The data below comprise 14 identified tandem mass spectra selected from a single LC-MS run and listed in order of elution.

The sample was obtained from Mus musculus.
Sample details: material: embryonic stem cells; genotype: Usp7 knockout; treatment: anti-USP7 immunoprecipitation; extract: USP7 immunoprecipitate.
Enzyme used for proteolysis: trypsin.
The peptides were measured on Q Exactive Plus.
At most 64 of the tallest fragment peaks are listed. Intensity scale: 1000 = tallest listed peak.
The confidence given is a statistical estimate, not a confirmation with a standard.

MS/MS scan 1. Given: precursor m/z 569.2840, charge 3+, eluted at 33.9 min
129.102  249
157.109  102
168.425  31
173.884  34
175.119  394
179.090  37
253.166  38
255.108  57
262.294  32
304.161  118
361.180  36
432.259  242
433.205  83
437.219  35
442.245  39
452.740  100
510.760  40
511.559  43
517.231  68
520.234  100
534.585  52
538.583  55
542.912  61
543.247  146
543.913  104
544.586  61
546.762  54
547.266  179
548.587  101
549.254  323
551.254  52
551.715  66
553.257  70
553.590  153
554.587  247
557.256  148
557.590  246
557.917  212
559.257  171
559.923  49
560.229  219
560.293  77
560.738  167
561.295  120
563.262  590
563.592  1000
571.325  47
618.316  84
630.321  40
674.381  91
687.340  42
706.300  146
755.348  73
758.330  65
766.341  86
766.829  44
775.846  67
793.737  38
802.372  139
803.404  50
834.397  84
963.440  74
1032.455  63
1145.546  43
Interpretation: RSPTSTGDTELKEER (almost certain, 99%)
Species: Mus musculus
Order taken from the database: R1-T4, S5-T6, T9-E10
Matched peaks: 157.109 (y1-18); 175.119 (y1); 304.161 (y2); 433.205 (y3); 442.245 (b4); 452.740 (y7^2+); 561.295 (y4); 630.321 (b6); 674.381 (y5); 687.340 (b7); 802.372 (b8); 1032.455 (b10); 1145.546 (b11)

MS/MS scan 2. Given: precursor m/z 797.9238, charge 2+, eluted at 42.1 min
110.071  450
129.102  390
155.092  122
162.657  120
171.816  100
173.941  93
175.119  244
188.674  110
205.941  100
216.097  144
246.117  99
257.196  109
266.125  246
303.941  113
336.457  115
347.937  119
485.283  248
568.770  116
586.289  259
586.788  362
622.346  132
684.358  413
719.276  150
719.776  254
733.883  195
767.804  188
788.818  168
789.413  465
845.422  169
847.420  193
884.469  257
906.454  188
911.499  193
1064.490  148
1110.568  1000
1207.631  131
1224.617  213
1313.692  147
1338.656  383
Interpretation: KKNNPESLPQHFR (almost certain, 99%)
Species: Mus musculus
Order taken from the database: P5-E6, S7-L8, P9-F12
Matched peaks: 110.071 (imm. H); 175.119 (y1); 257.196 (b2); 266.125 (internal QH); 485.283 (b4); 684.358 (y5); 733.883 (y12^2+); 789.413 (parent-17^2+); 884.469 (y7); 911.499 (b8); 1110.568 (y9); 1224.617 (y10); 1338.656 (y11)

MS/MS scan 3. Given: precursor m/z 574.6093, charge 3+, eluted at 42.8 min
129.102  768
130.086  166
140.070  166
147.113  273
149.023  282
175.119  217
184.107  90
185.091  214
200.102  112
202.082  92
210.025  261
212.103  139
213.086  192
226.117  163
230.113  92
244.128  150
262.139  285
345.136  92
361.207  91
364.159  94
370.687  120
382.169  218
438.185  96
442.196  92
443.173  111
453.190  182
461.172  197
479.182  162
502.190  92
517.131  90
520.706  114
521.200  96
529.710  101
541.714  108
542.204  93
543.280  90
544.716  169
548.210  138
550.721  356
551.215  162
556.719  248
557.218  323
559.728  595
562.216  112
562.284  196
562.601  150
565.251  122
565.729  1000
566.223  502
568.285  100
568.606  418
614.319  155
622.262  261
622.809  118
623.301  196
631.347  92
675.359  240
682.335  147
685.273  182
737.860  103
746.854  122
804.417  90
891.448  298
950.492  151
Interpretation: QTETQDKSELSNVDK (almost certain, 99%)
Species: Mus musculus
Order taken from the database: Q1-T2, T4-K7, S11-N12
Matched peaks: 129.102 (y1-18); 130.086 (y1-17); 147.113 (y1); 212.103 (b2-18); 213.086 (b2-17); 230.113 (b2); 244.128 (y2-18); 262.139 (y2); 361.207 (y3); 442.196 (b4-18); 443.173 (b4-17); 562.284 (y5); 568.606 (parent-18^3+); 622.809 (y11-18^2+); 623.301 (y11-17^2+); 675.359 (y6); 682.335 (y12^2+); 685.273 (b6-18); 737.860 (y13-18^2+); 746.854 (y13^2+); 804.417 (y7); 891.448 (y8)

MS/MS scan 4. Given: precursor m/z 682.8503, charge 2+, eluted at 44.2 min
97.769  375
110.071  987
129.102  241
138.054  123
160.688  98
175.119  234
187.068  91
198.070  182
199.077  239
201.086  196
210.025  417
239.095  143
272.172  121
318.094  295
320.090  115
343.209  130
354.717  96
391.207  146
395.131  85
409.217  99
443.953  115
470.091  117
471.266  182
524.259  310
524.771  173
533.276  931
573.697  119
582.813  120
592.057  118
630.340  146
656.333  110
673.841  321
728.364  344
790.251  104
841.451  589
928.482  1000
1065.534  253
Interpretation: EAVHSLQEQAPR (almost certain, 99%)
Species: Mus musculus
Order taken from the database: E1-A2, Q7-E8
Matched peaks: 110.071 (imm. H); 175.119 (y1); 201.086 (b2); 272.172 (y2); 343.209 (y3); 471.266 (y4); 524.771 (y9-17^2+); 533.276 (y9^2+); 582.813 (y10^2+); 673.841 (parent-18^2+); 728.364 (y6); 841.451 (y7); 928.482 (y8); 1065.534 (y9)

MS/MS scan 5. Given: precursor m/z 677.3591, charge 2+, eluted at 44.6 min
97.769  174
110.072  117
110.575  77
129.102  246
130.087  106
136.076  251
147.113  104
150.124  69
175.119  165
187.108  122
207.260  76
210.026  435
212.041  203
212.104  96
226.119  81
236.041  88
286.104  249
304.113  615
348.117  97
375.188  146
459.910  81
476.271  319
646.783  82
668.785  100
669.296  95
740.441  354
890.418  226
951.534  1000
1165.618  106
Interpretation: STDVPNPGVSKPR (highly likely, 90%)
Species: Mus musculus
Order taken from the database: S1-T2, P5-N6, P7-P12
Matched peaks: 175.119 (y1); 187.108 (internal VS); 212.104 (internal PN); 286.104 (b3-18); 304.113 (b3); 476.271 (y9^2+); 740.441 (y7); 951.534 (y9); 1165.618 (y11)

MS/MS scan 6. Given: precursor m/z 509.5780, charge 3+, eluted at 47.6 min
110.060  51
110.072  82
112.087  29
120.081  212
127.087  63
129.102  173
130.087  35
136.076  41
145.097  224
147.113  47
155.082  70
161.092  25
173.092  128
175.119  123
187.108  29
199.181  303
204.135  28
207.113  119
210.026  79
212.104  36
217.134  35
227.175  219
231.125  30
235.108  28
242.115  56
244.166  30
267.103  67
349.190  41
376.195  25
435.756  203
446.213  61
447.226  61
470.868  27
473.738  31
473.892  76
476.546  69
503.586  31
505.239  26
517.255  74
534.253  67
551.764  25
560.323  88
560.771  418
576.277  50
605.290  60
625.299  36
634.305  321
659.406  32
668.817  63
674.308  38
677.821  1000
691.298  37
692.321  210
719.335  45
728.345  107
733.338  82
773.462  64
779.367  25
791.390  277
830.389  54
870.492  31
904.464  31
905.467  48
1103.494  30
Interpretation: ATSFSSVRDESNAR (almost certain, 99%)
Species: Mus musculus
Order taken from the database: V7-R8, E10-A13
Matched peaks: 112.087 (imm. R-17); 120.081 (imm. F); 145.097 (a2); 155.082 (b2-18); 173.092 (b2); 175.119 (y1); 187.108 (internal SV); 207.113 (internal SF-28); 235.108 (internal SF); 242.115 (b3-18); 473.738 (y8^2+); 517.255 (y9^2+); 551.764 (y10-18^2+); 560.771 (y10^2+); 576.277 (y5); 625.299 (y11-18^2+); 634.305 (y11^2+); 668.817 (y12-18^2+); 677.821 (y12^2+); 691.298 (y6); 719.335 (y13-18^2+); 728.345 (y13^2+)

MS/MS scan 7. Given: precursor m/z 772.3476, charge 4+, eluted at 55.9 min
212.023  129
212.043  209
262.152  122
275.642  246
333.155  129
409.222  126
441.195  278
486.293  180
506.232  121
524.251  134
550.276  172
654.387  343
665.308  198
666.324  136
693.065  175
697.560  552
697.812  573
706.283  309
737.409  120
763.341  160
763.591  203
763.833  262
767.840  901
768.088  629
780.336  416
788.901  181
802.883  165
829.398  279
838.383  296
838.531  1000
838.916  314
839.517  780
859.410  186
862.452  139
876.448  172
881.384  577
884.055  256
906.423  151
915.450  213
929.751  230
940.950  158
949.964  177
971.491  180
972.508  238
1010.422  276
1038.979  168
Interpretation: EAVHSLQEQAPREEAPGSC[+57.0215]ETDDC[+57.0215]KSR (highly likely, 90%)
Species: Mus musculus
Order taken from the database: E1-V3, L6-E14, P16-G17, S18-C19, C24-K25, S26-R27
Matched peaks: 262.152 (y2); 275.642 (y4^2+); 333.155 (y5^2+); 441.195 (y7^2+); 506.232 (b5-18); 524.251 (b5); 550.276 (y4); 665.308 (y5); 697.560 (y24^4+); 697.812 (y24^4+ iso1); 706.283 (y12^2+); 767.840 (parent-18^4+); 768.088 (parent-17^4+); 780.336 (y6); 802.883 (b14^2+); 829.398 (b15-18^2+); 881.384 (y7); 884.055 (y23^3+); 906.423 (b17-18^2+); 915.450 (b17^2+); 929.751 (y24^3+); 949.964 (b18-18^2+); 1010.422 (y8); 1038.979 (b19^2+)

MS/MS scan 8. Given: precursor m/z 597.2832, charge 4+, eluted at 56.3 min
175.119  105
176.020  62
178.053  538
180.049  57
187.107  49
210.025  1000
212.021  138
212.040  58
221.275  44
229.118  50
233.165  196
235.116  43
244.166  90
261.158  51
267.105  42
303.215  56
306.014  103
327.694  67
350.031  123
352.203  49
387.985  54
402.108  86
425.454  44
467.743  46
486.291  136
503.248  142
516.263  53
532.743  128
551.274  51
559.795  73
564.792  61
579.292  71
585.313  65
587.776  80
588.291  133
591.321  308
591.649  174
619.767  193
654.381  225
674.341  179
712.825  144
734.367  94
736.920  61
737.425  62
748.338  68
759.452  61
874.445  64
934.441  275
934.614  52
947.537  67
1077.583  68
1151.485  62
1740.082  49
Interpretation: VKNIGYESASVSSTC[+57.0215]EPC[+57.0215]KNR (highly likely, 90%)
Species: Mus musculus
Order taken from the database: V1-S8, S10-V11, T14-E16, P17-N20
Matched peaks: 175.119 (y1); 516.263 (b10-18^2+); 532.743 (y8^2+); 619.767 (y10^2+); 674.341 (y5); 712.825 (y12^2+); 748.338 (y13^2+); 874.445 (b8-17); 1151.485 (y9)

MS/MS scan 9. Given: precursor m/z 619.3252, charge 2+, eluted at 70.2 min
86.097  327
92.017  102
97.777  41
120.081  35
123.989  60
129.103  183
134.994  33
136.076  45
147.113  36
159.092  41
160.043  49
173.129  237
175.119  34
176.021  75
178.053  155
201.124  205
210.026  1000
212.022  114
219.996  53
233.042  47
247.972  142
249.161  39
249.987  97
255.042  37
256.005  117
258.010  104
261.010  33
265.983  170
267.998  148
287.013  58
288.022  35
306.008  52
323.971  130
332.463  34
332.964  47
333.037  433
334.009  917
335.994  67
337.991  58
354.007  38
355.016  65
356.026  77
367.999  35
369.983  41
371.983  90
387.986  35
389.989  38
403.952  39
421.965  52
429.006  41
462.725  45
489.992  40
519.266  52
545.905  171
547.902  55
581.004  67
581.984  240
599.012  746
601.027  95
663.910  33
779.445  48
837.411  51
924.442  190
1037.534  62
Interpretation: SLISGFDKENK (highly likely, 90%)
Species: Mus musculus
Order taken from the database: S1-L2, G5-N10
Matched peaks: 86.097 (imm. L/I); 120.081 (imm. F); 129.103 (y1-18); 147.113 (y1); 173.129 (a2); 201.124 (b2); 462.725 (y8^2+); 519.266 (y9^2+); 837.411 (y7); 924.442 (y8); 1037.534 (y9)

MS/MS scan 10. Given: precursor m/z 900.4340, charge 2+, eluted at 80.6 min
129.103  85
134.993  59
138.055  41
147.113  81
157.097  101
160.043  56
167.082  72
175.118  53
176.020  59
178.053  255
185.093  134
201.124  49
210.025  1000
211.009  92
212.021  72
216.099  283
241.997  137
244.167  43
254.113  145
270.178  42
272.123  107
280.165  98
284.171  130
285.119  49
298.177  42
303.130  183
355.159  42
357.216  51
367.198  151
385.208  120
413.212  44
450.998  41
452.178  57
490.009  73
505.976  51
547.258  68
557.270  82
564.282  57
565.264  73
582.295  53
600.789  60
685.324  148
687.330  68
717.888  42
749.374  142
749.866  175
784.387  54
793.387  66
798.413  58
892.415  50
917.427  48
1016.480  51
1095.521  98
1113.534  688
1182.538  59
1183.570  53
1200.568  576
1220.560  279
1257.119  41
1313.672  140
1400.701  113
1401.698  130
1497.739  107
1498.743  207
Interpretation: TNSPSISPSMLSNAEHK (almost certain, 99%)
Species: Mus musculus
Order taken from the database: T1-N2, S9-M10, S12-A14
Matched peaks: 129.103 (y1-18); 147.113 (y1); 157.097 (internal SP-28); 167.082 (internal SP-18); 185.093 (internal SP); 201.124 (internal SI); 216.099 (b2); 254.113 (internal SPS-18); 272.123 (internal SPS); 280.165 (internal PSI-18); 284.171 (y2); 285.119 (b3-18); 298.177 (internal PSI); 303.130 (b3); 385.208 (internal SPSI); 413.212 (y3); 557.270 (y10^2+); 582.295 (b6-18); 600.789 (y11^2+); 685.324 (y6); 687.330 (b7); 749.374 (y14^2+); 784.387 (b8); 798.413 (y7); 1016.480 (y9); 1095.521 (y10-18); 1113.534 (y10); 1182.538 (y11-18); 1200.568 (y11); 1313.672 (y12); 1400.701 (y13); 1401.698 (y13 iso1); 1497.739 (y14)

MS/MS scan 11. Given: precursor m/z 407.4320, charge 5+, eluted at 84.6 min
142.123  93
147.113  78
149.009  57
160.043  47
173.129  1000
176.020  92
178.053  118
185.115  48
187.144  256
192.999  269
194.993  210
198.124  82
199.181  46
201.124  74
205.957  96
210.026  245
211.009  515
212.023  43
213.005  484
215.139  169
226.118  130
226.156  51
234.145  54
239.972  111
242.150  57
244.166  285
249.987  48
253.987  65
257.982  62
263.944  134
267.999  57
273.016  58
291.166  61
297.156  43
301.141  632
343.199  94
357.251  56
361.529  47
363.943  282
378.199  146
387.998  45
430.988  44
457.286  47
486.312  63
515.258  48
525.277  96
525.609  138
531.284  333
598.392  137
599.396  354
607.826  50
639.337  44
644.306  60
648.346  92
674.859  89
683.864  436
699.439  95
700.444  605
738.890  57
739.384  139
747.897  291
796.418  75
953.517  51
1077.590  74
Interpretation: SILKPQAWRPLVEHSGSK (almost certain, 99%)
Species: Mus musculus
Order taken from the database: S1-I2, L3-K4, W8-V12
Matched peaks: 147.113 (y1); 173.129 (a2); 201.124 (b2); 234.145 (y2); 291.166 (y3); 297.156 (internal PQA); 378.199 (y4); 515.258 (y5); 531.284 (y14^3+); 639.337 (y11-18^2+); 644.306 (y6); 648.346 (y11^2+); 674.859 (y12-18^2+); 683.864 (y12^2+); 738.890 (y13-18^2+); 739.384 (y13-17^2+); 747.897 (y13^2+); 796.418 (y14^2+)

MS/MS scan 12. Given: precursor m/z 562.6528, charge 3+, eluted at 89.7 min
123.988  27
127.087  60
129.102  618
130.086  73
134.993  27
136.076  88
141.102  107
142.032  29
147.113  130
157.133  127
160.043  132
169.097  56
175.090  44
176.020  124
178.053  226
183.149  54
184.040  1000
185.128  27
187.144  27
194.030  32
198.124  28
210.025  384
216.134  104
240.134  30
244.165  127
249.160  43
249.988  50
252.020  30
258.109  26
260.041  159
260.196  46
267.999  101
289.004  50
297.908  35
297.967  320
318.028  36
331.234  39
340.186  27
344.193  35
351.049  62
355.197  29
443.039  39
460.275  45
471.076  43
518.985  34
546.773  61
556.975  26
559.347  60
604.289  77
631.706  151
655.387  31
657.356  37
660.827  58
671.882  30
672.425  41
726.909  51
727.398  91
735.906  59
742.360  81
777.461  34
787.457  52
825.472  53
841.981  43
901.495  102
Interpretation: SKQEALKNDLVEALK (almost certain, 99%)
Order taken from the database: S1-K2, E4-L6
Matched peaks: 129.102 (y1-18); 130.086 (y1-17); 147.113 (y1); 198.124 (b2-18); 216.134 (b2); 260.196 (y2); 331.234 (y3); 344.193 (b3); 460.275 (y4); 556.975 (parent-17^3+); 559.347 (y5); 657.356 (b6); 671.882 (y12^2+); 672.425 (y6); 726.909 (y13-18^2+); 727.398 (y13-17^2+); 735.906 (y13^2+); 787.457 (y7); 901.495 (y8)

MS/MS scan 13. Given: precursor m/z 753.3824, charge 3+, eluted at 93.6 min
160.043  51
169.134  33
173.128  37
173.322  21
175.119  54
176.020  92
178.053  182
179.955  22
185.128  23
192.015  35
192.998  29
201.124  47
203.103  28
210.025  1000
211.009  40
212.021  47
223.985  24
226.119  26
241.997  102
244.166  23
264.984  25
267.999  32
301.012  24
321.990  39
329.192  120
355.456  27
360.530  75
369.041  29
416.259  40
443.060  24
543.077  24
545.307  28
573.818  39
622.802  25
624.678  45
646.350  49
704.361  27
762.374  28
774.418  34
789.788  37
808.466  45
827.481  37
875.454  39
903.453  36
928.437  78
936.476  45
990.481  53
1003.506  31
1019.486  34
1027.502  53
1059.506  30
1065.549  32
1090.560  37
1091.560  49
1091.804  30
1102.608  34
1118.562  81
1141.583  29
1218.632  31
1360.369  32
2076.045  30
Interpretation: KFSLKEFGETTSEQTEVAAR (highly likely, 90%)
Species: Mus musculus
Order taken from the database: K1-T11, V17-A19
Matched peaks: 175.119 (y1); 416.259 (y4); 545.307 (y5); 646.350 (y6); 774.418 (y7); 903.453 (y8); 990.481 (y9)

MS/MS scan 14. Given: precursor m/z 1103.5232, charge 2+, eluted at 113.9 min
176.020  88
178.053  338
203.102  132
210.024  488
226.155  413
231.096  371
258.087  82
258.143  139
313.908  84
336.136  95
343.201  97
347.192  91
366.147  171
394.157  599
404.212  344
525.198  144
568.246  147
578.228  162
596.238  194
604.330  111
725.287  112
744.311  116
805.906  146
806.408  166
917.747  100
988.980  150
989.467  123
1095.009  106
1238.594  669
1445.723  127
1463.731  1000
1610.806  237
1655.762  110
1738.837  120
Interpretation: TEYMAFPKPFESSSSLGAEK (highly likely, 90%)
Species: Mus musculus
Order taken from the database: T1-E2, P7-K8, P9-S14, S15-L16, A18-K20
Matched peaks: 203.102 (a2); 226.155 (internal PK); 231.096 (b2); 258.143 (y2-18); 347.192 (y3); 366.147 (internal YMA); 394.157 (b3); 404.212 (y4); 525.198 (b4); 568.246 (a5); 578.228 (b5-18); 596.238 (b5); 604.330 (y6); 725.287 (b6-18); 805.906 (y15^2+); 806.408 (y15^2+ iso1); 1095.009 (parent-17^2+); 1238.594 (y12); 1445.723 (y14-18); 1463.731 (y14); 1610.806 (y15)